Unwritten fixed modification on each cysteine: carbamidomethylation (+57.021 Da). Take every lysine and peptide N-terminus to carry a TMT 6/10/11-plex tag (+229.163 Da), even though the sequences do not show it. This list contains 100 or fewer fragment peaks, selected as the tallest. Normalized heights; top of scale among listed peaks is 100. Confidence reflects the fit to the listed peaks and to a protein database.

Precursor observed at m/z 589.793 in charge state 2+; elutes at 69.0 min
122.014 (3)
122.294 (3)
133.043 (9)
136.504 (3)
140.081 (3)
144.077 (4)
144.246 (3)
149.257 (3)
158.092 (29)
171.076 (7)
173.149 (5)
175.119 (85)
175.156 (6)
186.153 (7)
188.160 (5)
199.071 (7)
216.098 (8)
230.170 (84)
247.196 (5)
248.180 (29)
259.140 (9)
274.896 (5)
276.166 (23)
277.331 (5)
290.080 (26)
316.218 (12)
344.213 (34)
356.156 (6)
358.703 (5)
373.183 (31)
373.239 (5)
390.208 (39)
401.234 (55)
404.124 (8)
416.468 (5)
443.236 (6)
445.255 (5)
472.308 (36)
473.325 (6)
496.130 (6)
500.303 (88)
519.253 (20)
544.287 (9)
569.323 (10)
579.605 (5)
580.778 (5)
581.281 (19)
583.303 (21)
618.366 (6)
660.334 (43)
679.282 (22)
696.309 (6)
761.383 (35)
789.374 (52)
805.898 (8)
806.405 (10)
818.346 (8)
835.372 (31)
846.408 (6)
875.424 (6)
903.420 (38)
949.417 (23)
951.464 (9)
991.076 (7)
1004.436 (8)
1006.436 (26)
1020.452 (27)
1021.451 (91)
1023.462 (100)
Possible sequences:
1. NGVCENTR	99%
Modified residues: only the fixed ones
Formula: C43[13C]4H80N15[15N]O17S
Theoretical neutral mass: 1177.5713 Da
Backbone bonds with an ion: 7 of 7
Interpreted peaks:
- y1 +R, 175.12
- y2 +T, 276.17
- y3 +N, 390.21
- y4 +E, 519.25
- y5 +C, 679.28
- y7 +GV, 835.37
- b1 +N, 344.21
- b2 +G, 401.23
- b3 +V, 500.30
- b4 +C, 660.33
- b5 +E, 789.37
- b6 +N, 903.42
- y1-NH3, 158.09
- y2-NH3, 259.14
- y3-NH3, 373.18
- y7-NH3, 818.35
- a1, 316.22
- a2, 373.24
- a3, 472.31
- a5, 761.38
- a6, 875.42
- parent-NH3++, 581.28
- int(NT), 216.10
- int(CE), 290.08
- int(CEN), 404.12
- Imm-C(cam), 133.04
- intact tag, 230.17

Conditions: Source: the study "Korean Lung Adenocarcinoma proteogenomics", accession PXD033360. The material is from Homo sapiens. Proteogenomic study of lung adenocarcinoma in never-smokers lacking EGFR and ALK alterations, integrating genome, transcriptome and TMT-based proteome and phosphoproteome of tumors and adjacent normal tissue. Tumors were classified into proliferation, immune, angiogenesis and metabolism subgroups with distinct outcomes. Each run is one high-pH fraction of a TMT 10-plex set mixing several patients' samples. Recorded for this sample: material: lung tissue; clinical group: never-smoker lung adenocarcinoma without EGFR or ALK alteration; extract: tryptic peptides, high-pH reversed-phase fraction, global proteome; fraction: 14. Protease for the digest: trypsin. Recorded with HCD fragmentation (instrument: Q Exactive).